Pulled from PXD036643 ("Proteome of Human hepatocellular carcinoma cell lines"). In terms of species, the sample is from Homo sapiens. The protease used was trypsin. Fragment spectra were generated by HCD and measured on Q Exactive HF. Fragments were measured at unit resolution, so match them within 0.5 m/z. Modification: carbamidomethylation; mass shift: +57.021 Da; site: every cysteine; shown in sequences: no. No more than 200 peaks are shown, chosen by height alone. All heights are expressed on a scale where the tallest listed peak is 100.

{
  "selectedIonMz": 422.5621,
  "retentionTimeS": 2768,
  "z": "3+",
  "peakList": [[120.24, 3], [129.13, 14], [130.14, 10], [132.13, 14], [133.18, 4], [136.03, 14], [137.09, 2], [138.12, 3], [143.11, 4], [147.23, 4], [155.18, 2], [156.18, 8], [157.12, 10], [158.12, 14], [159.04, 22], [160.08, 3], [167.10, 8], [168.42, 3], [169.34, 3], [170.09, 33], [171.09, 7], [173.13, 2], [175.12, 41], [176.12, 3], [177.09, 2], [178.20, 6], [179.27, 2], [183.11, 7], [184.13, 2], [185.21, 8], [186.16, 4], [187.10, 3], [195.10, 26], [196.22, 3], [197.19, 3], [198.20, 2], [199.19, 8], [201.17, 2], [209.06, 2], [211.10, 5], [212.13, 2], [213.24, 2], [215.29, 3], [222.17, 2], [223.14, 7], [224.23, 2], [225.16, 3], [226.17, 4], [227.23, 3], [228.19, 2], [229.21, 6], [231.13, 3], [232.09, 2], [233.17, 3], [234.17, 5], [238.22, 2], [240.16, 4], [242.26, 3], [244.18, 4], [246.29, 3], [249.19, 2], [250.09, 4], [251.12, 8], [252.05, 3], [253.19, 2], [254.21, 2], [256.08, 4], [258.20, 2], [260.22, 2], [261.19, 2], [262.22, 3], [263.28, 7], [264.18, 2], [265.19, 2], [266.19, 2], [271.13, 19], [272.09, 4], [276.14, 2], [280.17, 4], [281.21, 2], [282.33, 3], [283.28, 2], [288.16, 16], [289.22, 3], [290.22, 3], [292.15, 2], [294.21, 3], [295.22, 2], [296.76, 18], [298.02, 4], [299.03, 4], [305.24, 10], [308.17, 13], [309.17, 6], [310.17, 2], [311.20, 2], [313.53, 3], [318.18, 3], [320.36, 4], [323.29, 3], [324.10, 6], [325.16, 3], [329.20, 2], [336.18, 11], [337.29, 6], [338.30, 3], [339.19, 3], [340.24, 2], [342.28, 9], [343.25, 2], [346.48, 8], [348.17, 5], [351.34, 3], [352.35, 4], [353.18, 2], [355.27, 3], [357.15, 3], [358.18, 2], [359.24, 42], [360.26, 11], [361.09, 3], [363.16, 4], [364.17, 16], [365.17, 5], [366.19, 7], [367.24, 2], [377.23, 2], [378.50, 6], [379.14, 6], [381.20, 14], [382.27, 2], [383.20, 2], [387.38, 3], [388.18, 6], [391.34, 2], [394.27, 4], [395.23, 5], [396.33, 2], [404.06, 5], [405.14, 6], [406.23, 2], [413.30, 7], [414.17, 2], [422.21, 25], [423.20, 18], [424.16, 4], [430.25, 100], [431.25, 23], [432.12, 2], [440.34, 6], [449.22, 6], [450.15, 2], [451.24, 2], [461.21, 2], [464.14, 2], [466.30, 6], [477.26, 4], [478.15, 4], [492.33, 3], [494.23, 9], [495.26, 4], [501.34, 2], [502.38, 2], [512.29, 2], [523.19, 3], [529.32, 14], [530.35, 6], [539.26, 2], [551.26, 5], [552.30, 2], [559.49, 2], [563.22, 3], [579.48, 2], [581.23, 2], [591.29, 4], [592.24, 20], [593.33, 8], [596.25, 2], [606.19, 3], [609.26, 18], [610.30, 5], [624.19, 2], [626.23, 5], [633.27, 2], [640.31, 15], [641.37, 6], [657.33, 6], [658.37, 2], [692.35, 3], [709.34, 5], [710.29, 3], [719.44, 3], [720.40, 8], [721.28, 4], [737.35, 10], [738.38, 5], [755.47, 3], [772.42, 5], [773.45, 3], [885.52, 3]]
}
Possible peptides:
  WGHLDQVAALR [high]
Matched intensity: 33% | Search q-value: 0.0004 | Observed mass: 1264.664 Da | Residues the ladder does not order: W1-H3
What each peak is: [(157.12, "y1-H2O"), (158.12, "y1-NH3"), (159.04, "immonium W"), (175.12, "y1"), (271.13, "y2-NH3"), (288.16, "y2"), (305.24, "b5^2"), (359.24, "y3"), (360.26, "y3 M+1"), (381.20, "b3"), (382.27, "b3 M+1"), (430.25, "y4"), (431.25, "y4 M+1"), (494.23, "b4"), (495.26, "b4 M+1"), (529.32, "y5"), (530.35, "y5 M+1"), (609.26, "b5"), (610.30, "b5 M+1"), (737.35, "b6"), (738.38, "b6 M+1"), (772.42, "y7"), (773.45, "y7 M+1"), (885.52, "y8")]